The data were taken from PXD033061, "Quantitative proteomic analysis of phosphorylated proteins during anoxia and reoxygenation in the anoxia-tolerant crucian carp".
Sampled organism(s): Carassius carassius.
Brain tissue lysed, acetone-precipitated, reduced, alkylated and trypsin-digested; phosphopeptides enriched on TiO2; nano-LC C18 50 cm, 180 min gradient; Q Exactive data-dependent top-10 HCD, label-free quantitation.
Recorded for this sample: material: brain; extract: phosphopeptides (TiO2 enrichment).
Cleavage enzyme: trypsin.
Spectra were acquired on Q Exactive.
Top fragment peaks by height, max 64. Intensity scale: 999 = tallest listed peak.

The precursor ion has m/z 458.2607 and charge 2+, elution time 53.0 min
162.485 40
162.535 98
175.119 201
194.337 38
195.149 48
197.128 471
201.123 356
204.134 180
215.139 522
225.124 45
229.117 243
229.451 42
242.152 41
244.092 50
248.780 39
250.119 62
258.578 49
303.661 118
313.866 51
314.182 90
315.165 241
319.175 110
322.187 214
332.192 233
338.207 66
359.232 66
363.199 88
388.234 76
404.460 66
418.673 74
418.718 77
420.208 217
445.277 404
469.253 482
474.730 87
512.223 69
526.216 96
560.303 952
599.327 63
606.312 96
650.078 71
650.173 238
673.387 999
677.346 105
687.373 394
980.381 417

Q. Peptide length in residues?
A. The peptide has 8 residues.

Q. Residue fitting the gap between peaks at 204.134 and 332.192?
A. The observed gap, 128.058, agrees with the residue mass of glutamine (Q), 128.059.

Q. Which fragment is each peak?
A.
y6: 673.39
y5: 560.30
a2: 215.14
y4: 445.28
int LD-CO: 201.12
int LD: 229.12
y3-NH3: 315.17
y3: 332.19
y2: 204.13
y3-H2O: 314.18
b3-H2O: 338.21
b2-H2O: 225.12
int LQ: 242.15

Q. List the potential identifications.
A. EILDLQGK (99%)

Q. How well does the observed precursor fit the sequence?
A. The mass error is -0.5 ppm, as the calculated m/z is 458.2609.

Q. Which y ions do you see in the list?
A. y2, y3, y4, y5 and y6.